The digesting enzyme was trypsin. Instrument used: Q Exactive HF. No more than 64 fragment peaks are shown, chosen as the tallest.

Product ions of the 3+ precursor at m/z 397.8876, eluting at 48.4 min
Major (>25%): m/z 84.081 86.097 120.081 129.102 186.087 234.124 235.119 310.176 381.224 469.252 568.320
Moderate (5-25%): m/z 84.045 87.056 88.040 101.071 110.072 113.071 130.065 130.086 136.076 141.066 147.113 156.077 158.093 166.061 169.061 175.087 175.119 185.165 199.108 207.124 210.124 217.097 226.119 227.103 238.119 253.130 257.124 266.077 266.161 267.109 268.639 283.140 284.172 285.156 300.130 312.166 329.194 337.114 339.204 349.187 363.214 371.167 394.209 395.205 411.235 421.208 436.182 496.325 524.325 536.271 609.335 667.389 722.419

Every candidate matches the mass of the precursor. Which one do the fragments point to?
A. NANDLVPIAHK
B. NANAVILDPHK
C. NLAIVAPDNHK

NANAVILDPHK, labeled B. Tally of matched b and y ions: 4 for A, 8 for B and 3 for C.

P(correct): 99%
Interpreted peaks:
| m/z | ion |
|---|---|
| 84.081 | Imm-K-NH3 |
| 86.097 | Imm-L/I |
| 87.056 | a1 |
| 88.040 | Imm-D |
| 110.072 | Imm-H |
| 129.102 | y1-H2O |
| 130.086 | y1-NH3 |
| 147.113 | y1 |
| 158.093 | a2 |
| 169.061 | b2-NH3 |
| 186.087 | b2 |
| 257.124 | internal-ANA |
| 266.161 | y2-H2O |
| 284.172 | y2 |
| 285.156 | internal-NAV |
| 300.130 | b3 |
| 363.214 | y3-H2O |
| 371.167 | b4 |
| 381.224 | y3 |
| 609.335 | y5 |
| 722.419 | y6 |